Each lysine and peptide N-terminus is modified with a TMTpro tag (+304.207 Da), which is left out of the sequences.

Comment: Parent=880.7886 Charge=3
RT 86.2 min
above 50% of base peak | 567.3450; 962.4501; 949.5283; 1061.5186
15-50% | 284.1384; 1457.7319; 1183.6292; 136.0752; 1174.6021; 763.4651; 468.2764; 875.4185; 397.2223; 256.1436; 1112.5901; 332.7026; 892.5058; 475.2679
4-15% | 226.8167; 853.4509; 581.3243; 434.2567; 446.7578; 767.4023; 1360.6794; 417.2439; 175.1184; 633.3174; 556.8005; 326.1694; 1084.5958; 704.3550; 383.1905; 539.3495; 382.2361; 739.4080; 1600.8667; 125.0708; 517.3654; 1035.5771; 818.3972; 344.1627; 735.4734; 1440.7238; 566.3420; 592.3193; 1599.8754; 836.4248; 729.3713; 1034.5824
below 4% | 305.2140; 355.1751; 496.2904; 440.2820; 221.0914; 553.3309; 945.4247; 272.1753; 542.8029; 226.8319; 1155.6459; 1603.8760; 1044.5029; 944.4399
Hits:
  YVPVEGYAPWLVSGNASELER	0.99
Molecular formula: C115[13C]7H183N27[15N]2O36
Theoretical neutral mass: 2639.3556 Da
Intensity explained: 80%
Measured neutral mass: 2639.344 Da
Residues whose order the peaks leave open: P3-V4, S17-E18, L19-E20
Fragment ions:
136.08: imm. Y
175.12: y1
221.09: int GY
256.14: int PW-CO
284.14: int PW
305.21: intact tag
326.17: int PVE
355.18: int APW
383.19: int PVEG
397.22: int PWL
417.24: y3
440.28: a1
468.28: b1
496.29: int PWLV
539.35: a2
567.35: b2
633.32: y5
704.36: y6
729.37: y13^2
735.47: a4
763.47: b4
818.40: y7
875.42: y8
892.51: b5
944.44: y9-H2O
945.42: y9-NH3
949.53: b6
962.45: y9
1061.52: y10
1084.60: a7
1112.59: b7
1174.60: y11
1183.63: b8
1360.68: y12
1457.73: y13

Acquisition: The digestion used trypsin. Run on Orbitrap Fusion Lumos.